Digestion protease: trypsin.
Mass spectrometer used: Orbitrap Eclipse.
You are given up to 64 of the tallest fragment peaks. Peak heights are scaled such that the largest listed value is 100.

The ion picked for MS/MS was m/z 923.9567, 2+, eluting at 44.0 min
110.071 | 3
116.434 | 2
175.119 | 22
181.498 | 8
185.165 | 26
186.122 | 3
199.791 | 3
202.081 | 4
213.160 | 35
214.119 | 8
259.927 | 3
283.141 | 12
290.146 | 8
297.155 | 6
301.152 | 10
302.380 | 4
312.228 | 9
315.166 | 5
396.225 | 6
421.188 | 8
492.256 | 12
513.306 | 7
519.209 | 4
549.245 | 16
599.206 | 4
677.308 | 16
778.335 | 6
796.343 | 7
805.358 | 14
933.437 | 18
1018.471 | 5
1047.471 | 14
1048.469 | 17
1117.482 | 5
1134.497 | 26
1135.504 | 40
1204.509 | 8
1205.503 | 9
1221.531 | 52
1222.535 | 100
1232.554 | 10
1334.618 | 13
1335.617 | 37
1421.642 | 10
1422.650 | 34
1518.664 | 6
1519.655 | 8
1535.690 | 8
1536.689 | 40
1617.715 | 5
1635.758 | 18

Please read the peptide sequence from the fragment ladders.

The precursor at m/z 923.9567, charge 2+, has a neutral mass of 1845.899 Da.

Reading the y ions from the C-terminus, with water plus a proton (19.018) as the start:
y1 175.119: +156.101 = R
y2 290.146: +115.027 = D
y3 421.188: +131.042 = M
y4 549.245: +128.057 = Q
y5 677.308: +128.063 = Q
y6 805.358: +128.050 = Q
y8 1047.471: +242.113 = a gap consistent with E + L/I, or N + Q
y9 1134.497: +87.026 = S
y10 1221.531: +87.034 = S
y11 1334.618: +113.087 = L/I
y12 1421.642: +87.024 = S
y13 1535.690: +114.048 = N
Gap from the last y ion to MH+: 311.22 = a stretch of undetermined residues

With a proton (1.007) as the starting point, the b ladder from the N-terminus reads:
b2 213.160: +212.153 = a gap consistent with L/I + V
b3 312.228: +99.068 = V
b5 513.306: +201.078 = a gap consistent with N + S

The steps fix [212.153 Da]VNSLSS[242.113 Da]QQQMDR, where a mass stands for residues that they leave open. L stands for leucine or isoleucine, which have the same mass.

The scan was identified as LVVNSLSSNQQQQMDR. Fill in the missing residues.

212.153: LV, 212.152 by calculation
242.113: NQ, 242.102 by calculation
Total: 1845.900 Da calculated, 1845.899 Da from the precursor.

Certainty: very strong, 99%
Explained peaks: 1221.531 (y10) | 213.160 (b2) | 185.165 (a2) | 1134.497 (y9) | 175.119 (y1) | 933.437 (y7) | 1048.469 (y8 M+1) | 549.245 (y4) | 677.308 (y5) | 1047.471 (y8) | 805.358 (y6) | 1334.618 (y11) | 283.141 (VNS-H2O internal) | 1421.642 (y12) | 301.152 (VNS internal) | 312.228 (b3) | 1205.503 (y10-NH3 M+1) | 290.146 (y2) | 1535.690 (y13) | 421.188 (y3) | 214.119 (VN internal) | 1519.655 (y13-NH3 M+1) | 1204.509 (y10-NH3) | 513.306 (b5) | 1518.664 (y13-NH3) | 297.155 (NSL-H2O internal) | 315.166 (NSL internal) | 1617.715 (y14-NH3) | 1117.482 (y9-NH3) | 202.081 (NS internal)